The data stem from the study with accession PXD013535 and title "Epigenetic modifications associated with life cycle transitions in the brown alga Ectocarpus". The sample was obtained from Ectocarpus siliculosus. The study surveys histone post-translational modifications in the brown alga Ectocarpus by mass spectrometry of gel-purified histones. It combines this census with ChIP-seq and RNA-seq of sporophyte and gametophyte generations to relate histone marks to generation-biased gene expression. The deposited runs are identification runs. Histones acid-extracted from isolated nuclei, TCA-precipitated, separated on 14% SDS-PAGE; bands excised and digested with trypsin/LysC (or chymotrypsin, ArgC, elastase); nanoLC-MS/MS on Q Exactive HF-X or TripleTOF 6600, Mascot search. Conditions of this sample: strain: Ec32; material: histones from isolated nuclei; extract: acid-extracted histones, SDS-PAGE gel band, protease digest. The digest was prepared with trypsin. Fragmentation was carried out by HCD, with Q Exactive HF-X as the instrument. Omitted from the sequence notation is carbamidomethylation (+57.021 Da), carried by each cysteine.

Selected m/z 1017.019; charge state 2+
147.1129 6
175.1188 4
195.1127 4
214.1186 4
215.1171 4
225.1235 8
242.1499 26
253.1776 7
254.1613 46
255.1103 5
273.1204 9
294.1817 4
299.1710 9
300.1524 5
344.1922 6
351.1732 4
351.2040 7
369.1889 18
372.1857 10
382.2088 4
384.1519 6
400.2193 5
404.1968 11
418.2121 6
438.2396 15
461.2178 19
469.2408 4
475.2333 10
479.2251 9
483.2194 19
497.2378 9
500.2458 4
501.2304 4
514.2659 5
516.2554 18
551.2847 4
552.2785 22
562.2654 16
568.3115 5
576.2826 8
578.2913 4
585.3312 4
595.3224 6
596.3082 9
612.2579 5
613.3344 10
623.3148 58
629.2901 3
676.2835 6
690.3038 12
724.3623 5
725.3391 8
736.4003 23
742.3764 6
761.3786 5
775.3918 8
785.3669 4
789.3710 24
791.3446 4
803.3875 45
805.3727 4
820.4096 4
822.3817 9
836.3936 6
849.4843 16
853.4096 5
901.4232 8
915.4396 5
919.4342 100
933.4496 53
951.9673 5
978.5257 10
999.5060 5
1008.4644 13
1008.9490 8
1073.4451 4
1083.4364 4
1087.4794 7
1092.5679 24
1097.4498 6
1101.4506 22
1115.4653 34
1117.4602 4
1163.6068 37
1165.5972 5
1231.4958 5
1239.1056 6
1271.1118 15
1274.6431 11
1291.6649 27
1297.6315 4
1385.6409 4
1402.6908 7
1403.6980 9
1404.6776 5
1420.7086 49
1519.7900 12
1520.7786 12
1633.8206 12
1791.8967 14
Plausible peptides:
* LQGTNVEQANELIANSGFK | 99%
Mods: none
Chemical formula: C87H141N25O31
Calculated monoisotopic mass: 2032.0225 Da
Intensity explained: 41%
Bond coverage: 17 of 18
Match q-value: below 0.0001
Protein match: Succinate--CoA ligase [ADP-forming] subunit beta, mitochondrial (Esi_0040_0041, D7G0B9)
Residues: 407-425
Observed mass: 2032.023 Da
Peaks accounted for: {"y1": 147.1129, "b2-17": 225.1235, "b2": 242.1499, "internal-GTN-18": 255.1103, "internal-GTN": 273.1204, "y2": 294.1817, "b3": 299.1710, "y3": 351.2040, "internal-GTNV": 372.1857, "b4-18": 382.2088, "b4": 400.2193, "y4": 438.2396, "b5-17": 497.2378, "b5": 514.2659, "y5": 552.2785, "b6-18": 595.3224, "b6-17": 596.3082, "b6": 613.3344, "y6": 623.3148, "b7-18": 724.3623, "y7": 736.4003, "b7": 742.3764, "y8": 849.4843, "b8-17": 853.4096, "y18-17^2": 951.9673, "y9": 978.5257, "y10": 1092.5679, "y11": 1163.6068, "y12-17": 1274.6431, "y12": 1291.6649, "b12": 1297.6315, "y13-18": 1402.6908, "y13-18+i": 1403.6980, "y13": 1420.7086, "y14": 1519.7900, "y15": 1633.8206, "y17": 1791.8967}